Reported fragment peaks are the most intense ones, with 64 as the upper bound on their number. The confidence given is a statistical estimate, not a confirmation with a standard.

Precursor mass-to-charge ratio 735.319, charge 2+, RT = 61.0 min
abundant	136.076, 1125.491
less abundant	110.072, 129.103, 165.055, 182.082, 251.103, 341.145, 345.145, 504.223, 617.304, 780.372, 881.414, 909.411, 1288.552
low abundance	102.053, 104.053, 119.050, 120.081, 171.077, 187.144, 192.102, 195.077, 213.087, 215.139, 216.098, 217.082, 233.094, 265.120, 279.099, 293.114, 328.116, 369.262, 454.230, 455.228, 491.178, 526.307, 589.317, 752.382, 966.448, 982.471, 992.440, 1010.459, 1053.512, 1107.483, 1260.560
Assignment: MTRDIYETDYY
Confidence in the match: secure, 99%
Other candidates: none close
PTMs: none
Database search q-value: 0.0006
Observed mass: 1468.623 Da
Order not fixed by the main ion series: M1-T2, R3-D4
Peaks accounted for: 104.053: Imm-M | 136.076: Imm-Y | 182.082: y1 | 217.082: int(TD) | 233.094: b2 | 251.103: int(DY-CO) | 265.120: int(YE-CO) | 279.099: int(DY) | 293.114: int(YE) | 345.145: y2 | 504.223: b4 | 589.317: a5 | 617.304: b5 | 780.372: b6 | 881.414: a7 | 909.411: b7 | 982.471: a8 | 992.440: b8-H2O | 1010.459: b8 | 1107.483: b9-H2O | 1125.491: b9 | 1260.560: a10 | 1288.552: b10

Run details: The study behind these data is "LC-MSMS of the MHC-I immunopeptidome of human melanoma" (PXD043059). The sample derives from Homo sapiens. Experimental condition: extract: MHC class I immunoprecipitated peptides. The experiment did not involve protease digestion of the sample. These spectra were measured on orbitrap.